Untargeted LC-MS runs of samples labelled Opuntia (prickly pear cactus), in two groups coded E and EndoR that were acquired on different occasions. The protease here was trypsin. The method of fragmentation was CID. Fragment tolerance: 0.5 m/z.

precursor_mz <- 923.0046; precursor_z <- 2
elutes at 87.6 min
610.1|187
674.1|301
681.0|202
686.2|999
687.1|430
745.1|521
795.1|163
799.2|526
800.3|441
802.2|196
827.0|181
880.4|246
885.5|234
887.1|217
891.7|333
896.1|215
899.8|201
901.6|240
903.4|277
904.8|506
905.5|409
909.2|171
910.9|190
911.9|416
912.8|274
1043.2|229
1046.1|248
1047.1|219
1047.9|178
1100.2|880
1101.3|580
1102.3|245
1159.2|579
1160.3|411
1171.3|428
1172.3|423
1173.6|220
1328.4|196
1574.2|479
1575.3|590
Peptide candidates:
1. WAM[+15.9949]LGVAGMLLPEVLTK - 90%
Modifications: oxidation on M3 | Neutral mass: 1843.995 Da
Marked peaks: b_6 (674.1); y_6 (686.2); y_6 M+1 (687.1); b_7 (745.1); y_7 (799.2); b_8 (802.2); y_9 (1043.2); b_10 (1046.1); y_10 (1100.2); y_10 M+1 (1101.3); b_11 (1159.2); b_11 M+1 (1160.3); y_11 (1171.3)